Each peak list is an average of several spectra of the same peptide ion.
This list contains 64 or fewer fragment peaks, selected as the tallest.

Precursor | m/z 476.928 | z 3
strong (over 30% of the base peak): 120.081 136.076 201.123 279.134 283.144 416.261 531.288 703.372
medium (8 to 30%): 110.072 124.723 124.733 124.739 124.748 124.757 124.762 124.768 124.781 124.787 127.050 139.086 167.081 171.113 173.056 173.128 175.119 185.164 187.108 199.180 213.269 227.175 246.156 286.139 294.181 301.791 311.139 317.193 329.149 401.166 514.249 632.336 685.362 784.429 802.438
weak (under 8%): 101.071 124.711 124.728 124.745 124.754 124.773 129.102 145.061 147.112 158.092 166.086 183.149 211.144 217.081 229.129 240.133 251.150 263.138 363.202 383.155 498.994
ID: GDLDILVATDVAAR (confidence 0.99)
PTMs: none
Formula: C61H105N17O22
Calculated monoisotopic mass: 1427.7620 Da
Protein: ATP-dependent RNA helicase RhlB (rhlB, P0A8J8)
Residues: 305-318
Organism: Escherichia coli
Residues the ladder does not order: G1-D2
Assignments:
| m/z | ion |
|---|---|
| 145.061 | a2 |
| 158.092 | y1-NH3 |
| 173.056 | b2 |
| 175.119 | y1 |
| 229.129 | y2-NH3 |
| 246.156 | y2 |
| 286.139 | b3 |
| 317.193 | y3 |
| 383.155 | b4-H2O |
| 401.166 | b4 |
| 416.261 | y4 |
| 514.249 | b5 |
| 531.288 | y5 |
| 632.336 | y6 |
| 685.362 | y7-H2O |
| 703.372 | y7 |
| 784.429 | y8-H2O |
| 802.438 | y8 |

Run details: The sample material stems from Escherichia coli. Fragmentation mode: HCD.